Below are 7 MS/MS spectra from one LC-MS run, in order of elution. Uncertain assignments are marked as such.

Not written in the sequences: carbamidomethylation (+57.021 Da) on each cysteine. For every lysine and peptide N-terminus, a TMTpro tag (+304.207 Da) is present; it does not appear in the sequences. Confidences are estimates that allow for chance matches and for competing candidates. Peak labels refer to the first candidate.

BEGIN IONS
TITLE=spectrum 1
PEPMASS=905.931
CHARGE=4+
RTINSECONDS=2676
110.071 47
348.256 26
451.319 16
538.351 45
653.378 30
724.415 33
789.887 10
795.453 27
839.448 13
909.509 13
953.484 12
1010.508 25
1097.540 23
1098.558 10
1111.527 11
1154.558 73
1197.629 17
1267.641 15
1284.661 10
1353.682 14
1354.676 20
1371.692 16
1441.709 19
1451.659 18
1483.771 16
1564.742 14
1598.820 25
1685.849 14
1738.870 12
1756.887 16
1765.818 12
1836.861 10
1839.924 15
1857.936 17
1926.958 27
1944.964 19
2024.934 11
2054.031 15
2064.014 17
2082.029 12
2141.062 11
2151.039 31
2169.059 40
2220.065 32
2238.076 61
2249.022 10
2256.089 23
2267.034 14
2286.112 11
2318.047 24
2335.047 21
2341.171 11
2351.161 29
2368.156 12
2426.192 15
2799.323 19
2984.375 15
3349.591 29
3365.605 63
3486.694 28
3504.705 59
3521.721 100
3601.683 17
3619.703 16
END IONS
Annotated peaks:
  451.319 y1 +K
  538.351 y2 +S
  653.378 y3 +D
  724.415 y4 +A
  839.448 y5 +D
  953.484 y6 +N
  1010.508 y7 +G
  1097.540 y8 +S
  1154.558 y9 +G
  1267.641 y10 +I
  1354.676 y11 +S
  1441.709 y12 +S
  789.887 y13^2 +H
  2267.034 b18
  1111.527 y20-NH3^2
  795.453 b4-H3PO4
  1098.558 b7-H3PO4
  1197.629 b8-H3PO4
  1284.661 b9-H3PO4
  1371.692 b10-H3PO4
  1451.659 b10-H2O
  1564.742 b11-H2O
  1598.820 b12-H3PO4
  1685.849 b13-H3PO4
  1765.818 b13-H2O
  1756.887 b14-H3PO4
  1836.861 b14-H2O
  1857.936 b15-H3PO4
  1944.964 b16-H3PO4
  2024.934 b16-H2O
  2082.029 b17-H3PO4
  2169.059 b18-H3PO4
  2249.022 b18-H2O
  2256.089 b19-H3PO4
  2426.192 b21-H3PO4
  2799.323 b25-H3PO4
  110.071 imm(H)
Possible peptides: {"RQHS[Phospho]SESVSSINSATSHSSIGSGNDADSK": "30%", "RQHSSES[Phospho]VSSINSATSHSSIGSGNDADSK": "25%", "RQHSSESVS[Phospho]SINSATSHSSIGSGNDADSK": "15%", "RQHSS[Phospho]ESVSSINSATSHSSIGSGNDADSK": "10%"}
Measured neutral mass: 3619.695 Da

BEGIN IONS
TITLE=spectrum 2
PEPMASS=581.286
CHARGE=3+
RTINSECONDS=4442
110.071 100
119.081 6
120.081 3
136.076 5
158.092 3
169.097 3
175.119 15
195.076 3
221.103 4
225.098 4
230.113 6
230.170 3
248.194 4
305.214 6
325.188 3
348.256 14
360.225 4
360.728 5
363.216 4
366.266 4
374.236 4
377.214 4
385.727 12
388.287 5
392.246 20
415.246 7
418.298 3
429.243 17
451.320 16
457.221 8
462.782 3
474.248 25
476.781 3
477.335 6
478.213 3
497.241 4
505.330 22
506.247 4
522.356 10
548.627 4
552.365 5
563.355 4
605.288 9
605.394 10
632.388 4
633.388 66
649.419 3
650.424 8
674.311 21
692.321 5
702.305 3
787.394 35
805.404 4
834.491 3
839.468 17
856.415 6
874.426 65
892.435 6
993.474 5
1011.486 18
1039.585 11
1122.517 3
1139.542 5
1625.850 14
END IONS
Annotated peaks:
  175.119 y1 +R
  474.248 y4 +PAM
  605.288 y5 +M
  692.321 y6 +S
  805.404 y7 +I
  392.246 b1 +S
  505.330 b2 +I
  633.388 b3 +Q
  385.727 b4^2 +H
  158.092 y1-NH3
  457.221 y4-NH3
  674.311 y6-H2O
  787.394 y7-H2O
  874.426 y8-H3PO4
  1011.486 y9-H3PO4
  506.247 y9-H3PO4^2
  1139.542 y10-H3PO4
  377.214 b4-NH3^2
  839.468 b5-H3PO4
  476.781 b6-H3PO4^2
  1039.585 b7-H3PO4
  477.335 a2
  605.394 a3
  548.627 precursor-H3PO4^3
  169.097 int PA
  110.071 imm(H)
  305.214 intact tag
Possible peptides: {"SIQHS[Phospho]ISMPAMR": "55%", "SIQHSIS[Phospho]MPAMR": "40%"}
Measured neutral mass: 1740.836 Da

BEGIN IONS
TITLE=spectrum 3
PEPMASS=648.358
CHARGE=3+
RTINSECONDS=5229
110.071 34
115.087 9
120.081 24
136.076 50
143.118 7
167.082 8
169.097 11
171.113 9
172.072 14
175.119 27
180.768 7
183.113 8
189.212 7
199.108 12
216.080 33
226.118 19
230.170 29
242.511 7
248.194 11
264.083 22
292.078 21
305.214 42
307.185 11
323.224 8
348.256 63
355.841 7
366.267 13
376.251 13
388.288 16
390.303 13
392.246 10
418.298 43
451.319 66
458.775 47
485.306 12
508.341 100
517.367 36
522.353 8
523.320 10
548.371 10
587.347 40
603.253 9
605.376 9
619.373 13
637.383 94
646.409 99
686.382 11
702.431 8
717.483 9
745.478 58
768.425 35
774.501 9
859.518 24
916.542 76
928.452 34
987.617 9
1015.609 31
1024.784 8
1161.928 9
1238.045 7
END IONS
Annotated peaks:
  451.319 y1 +K
  508.341 y2 +G
  637.383 y3 +E
  768.425 y4 +M
  928.452 y5 +C
  418.298 b1 +I
  517.367 b2 +V
  646.409 b3 +E
  745.478 b4 +V
  859.518 b5 +N
  916.542 b6 +G
  1015.609 b7 +V
  619.373 y3-H2O
  390.303 a1
  717.483 a4
  987.617 a7
  172.072 int NG
  264.083 int CM-CO
  292.078 int CM
  305.214 intact tag
Possible peptides: {"IVEVNGVCMEGK": "99%"}
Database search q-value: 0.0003
Measured neutral mass: 1942.052 Da

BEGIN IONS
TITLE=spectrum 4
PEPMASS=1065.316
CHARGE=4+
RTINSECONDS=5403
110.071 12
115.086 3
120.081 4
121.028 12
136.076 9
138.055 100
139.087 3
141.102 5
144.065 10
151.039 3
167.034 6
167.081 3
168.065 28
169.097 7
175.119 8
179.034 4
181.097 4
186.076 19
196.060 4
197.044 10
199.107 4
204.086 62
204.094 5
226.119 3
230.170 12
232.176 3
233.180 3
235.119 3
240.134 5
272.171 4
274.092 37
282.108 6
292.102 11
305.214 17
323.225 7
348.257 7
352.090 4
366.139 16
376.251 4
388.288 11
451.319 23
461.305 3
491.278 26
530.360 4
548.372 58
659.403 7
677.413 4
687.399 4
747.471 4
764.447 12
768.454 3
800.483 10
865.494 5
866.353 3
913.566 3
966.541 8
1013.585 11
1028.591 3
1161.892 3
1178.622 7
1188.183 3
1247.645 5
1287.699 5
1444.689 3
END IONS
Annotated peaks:
  451.319 y1 +K
  548.372 y2 +P
  677.413 y3 +E
  764.447 y4 +S
  865.494 y5 +T
  966.541 y6 +T
  1178.622 y8 +PD
  376.251 b1 +A
  491.278 b2 +D
  687.399 b4 +PV
  800.483 b5 +L
  913.566 b6 +L
  530.360 y2-H2O
  659.403 y3-H2O
  1247.645 y9-H3PO4
  348.257 a1
  240.134 int PAA
  352.090 int PSS[Phospho]
  747.471 int SNLK
  110.071 imm(H)
  305.214 intact tag
Possible peptides: {"ADPVLLNNHSNLKPAPTVPAAPSS[Phospho]PDTTSEPK": "75%", "ADPVLLNNHS[Phospho]NLKPAPTVPAAPSSPDTTSEPK": "5%", "ADPVLLNNHSNLKPAPTVPAAPS[Phospho]SPDTTSEPK": "5%"}
Measured neutral mass: 4257.235 Da

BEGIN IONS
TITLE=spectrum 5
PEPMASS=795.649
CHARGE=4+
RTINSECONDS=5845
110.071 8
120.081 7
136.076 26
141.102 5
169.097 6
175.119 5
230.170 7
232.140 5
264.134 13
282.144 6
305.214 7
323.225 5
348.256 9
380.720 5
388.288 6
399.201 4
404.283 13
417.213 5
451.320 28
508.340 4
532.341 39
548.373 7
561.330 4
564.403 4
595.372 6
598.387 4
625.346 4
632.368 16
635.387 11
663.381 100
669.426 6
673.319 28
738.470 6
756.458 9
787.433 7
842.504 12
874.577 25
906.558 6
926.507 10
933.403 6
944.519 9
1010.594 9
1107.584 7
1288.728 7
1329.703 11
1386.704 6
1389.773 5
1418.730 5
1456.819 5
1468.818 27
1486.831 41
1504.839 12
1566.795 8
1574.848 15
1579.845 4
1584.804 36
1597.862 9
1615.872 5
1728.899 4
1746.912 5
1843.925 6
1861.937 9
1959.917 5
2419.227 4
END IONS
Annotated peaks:
  175.119 y1 +R
  232.140 y2 +G
  874.577 y5 +PIK
  1386.704 y10
  1584.804 y12 +PT
  1959.917 y15 +DME
  404.283 b1 +V
  532.341 b2 +Q
  663.381 b3 +M
  944.519 b6 +PPS
  1107.584 b7 +Y
  1288.728 y10-H3PO4
  1389.773 y11-H3PO4
  1486.831 y12-H3PO4
  1566.795 y12-H2O
  1615.872 y13-H3PO4
  1746.912 y14-H3PO4
  1861.937 y15-H3PO4
  2419.227 y20-H3PO4
  926.507 b6-H2O
  635.387 a3
  264.134 int PPS-H2O
  282.144 int PPS
  673.319 int PPSYLD
  136.076 imm(Y)
  305.214 intact tag
Possible peptides: {"VQMPPSYLDMEPTSGNSS[Phospho]PIKGR": "70%", "VQMPPSYLDMEPTSGNS[Phospho]SPIKGR": "15%", "VQMPPSYLDMEPTS[Phospho]GNSSPIKGR": "10%"}
Measured neutral mass: 3178.567 Da

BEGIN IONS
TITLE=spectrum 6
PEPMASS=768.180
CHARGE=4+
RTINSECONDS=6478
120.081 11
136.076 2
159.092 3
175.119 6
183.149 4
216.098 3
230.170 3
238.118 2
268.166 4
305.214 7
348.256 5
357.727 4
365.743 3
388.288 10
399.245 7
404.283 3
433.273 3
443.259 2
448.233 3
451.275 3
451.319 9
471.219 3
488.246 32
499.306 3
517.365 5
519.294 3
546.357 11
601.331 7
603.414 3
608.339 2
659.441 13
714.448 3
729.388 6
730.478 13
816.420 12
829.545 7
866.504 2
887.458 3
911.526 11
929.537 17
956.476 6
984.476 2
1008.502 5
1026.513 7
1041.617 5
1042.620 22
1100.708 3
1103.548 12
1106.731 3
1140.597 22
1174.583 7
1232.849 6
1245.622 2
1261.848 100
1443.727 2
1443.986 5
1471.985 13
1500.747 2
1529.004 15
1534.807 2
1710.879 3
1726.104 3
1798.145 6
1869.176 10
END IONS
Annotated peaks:
  175.119 y1 +R
  488.246 y4 +PSE
  601.331 y5 +I
  729.388 y6 +Q
  816.420 y7 +S
  887.458 y8 +A
  433.273 b2 +GA
  546.357 b3 +L
  659.441 b4 +L
  730.478 b5 +A
  829.545 b6 +V
  1261.848 b7 +K
  1471.985 b9 +PL
  1529.004 b10 +G
  1798.145 b13 +PTA
  1869.176 b14 +A
  471.219 y4-NH3
  956.476 y9-H3PO4
  1103.548 y10-H3PO4
  1174.583 y11-H3PO4
  1245.622 y12-H3PO4
  1443.727 y14-H3PO4
  1500.747 y15-H3PO4
  1710.879 y17-H3PO4
  1443.986 a9
  216.098 int SQ
  268.166 int PLG
  603.414 int AVK
  120.081 imm(F)
  305.214 intact tag
Possible peptides: {"GALLAVKPLGPTAAFS[Phospho]ASQIPSER": "99%"}
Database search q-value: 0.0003
Measured neutral mass: 3068.691 Da

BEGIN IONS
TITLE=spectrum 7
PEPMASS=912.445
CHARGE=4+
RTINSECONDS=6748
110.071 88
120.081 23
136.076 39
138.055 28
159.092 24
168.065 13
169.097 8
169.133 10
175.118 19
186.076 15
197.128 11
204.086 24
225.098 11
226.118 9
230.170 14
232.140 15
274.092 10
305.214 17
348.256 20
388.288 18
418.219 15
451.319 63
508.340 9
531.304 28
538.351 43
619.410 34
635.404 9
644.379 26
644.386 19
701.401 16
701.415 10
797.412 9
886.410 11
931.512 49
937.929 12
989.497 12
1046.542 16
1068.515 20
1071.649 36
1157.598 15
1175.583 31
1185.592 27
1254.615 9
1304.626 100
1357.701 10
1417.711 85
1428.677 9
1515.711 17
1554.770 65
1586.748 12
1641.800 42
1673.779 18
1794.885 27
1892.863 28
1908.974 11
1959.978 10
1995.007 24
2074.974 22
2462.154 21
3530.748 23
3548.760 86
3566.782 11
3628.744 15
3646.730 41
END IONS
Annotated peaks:
  175.118 y1 +R
  232.140 y2 +G
  418.219 y3 +W
  531.304 y4 +L
  644.386 y5 +I
  931.512 y7 +TW
  1046.542 y8 +D
  1175.583 y9 +E
  1304.626 y10 +E
  1417.711 y11 +L
  1554.770 y12 +H
  1641.800 y13 +S
  2462.154 y22
  886.410 b5
  1185.592 b8 +SLV
  1892.863 b16
  644.379 b3-H3PO4
  701.401 b4-H3PO4
  1068.515 b7-H2O
  1254.615 b9-H2O
  1428.677 b11-H2O
  1515.711 b12-H2O
  1586.748 b13-H2O
  1673.779 b14-H2O
  797.412 b14-H3PO4^2
  1794.885 b16-H3PO4
  937.929 b16-H2O^2
  1995.007 b18-H3PO4
  2074.974 b18-H2O
  1157.598 a8
  3646.730 precursor
  225.098 int SH
  110.071 imm(H)
  159.092 imm(W)
  305.214 intact tag
Possible peptides: {"RNS[Phospho]GSSLVSSSSASSNLSHLEEDTWILWGR": "75%", "RNSGS[Phospho]SLVSSSSASSNLSHLEEDTWILWGR": "20%"}
Measured neutral mass: 3645.751 Da

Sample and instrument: The sample under study is from Rattus norvegicus. Sample conditions: material: hippocampus; time: aged (70 weeks old at start); extract: phosphopeptide enrichment; tmt mix: ethanol gavage and water gavage rats; fraction: 5. Proteolysis: trypsin. The mass spectrometer was Q Exactive HF.